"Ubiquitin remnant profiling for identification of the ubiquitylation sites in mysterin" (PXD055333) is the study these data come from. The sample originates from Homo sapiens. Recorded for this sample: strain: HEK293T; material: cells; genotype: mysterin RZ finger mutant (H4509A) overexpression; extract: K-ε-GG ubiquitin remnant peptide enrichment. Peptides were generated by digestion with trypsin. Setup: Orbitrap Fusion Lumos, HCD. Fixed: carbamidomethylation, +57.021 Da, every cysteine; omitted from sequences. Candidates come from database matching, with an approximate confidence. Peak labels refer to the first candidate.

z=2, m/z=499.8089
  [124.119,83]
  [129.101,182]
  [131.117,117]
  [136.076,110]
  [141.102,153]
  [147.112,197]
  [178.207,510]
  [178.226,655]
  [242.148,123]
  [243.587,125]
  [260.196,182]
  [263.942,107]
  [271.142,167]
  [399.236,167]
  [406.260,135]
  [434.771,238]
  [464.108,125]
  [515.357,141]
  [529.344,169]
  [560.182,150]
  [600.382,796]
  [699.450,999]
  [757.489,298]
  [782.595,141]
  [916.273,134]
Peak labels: 242.148 (internal-GAL) | 399.236 (b3) | 529.344 (y5) | 600.382 (y6) | 699.450 (y7)
ID: GK(+114.04)VAGALLR
Estimated confidence: very likely
Modified residues: a diglycine remnant of ubiquitin on K2
Chemical formula: C43H79N15O12
Monoisotopic mass: 997.6033 Da
Precursor error: -0.0 ppm
Explained intensity: 36%
Protein's organism: Homo sapiens
Precursor neutral mass: 997.603 Da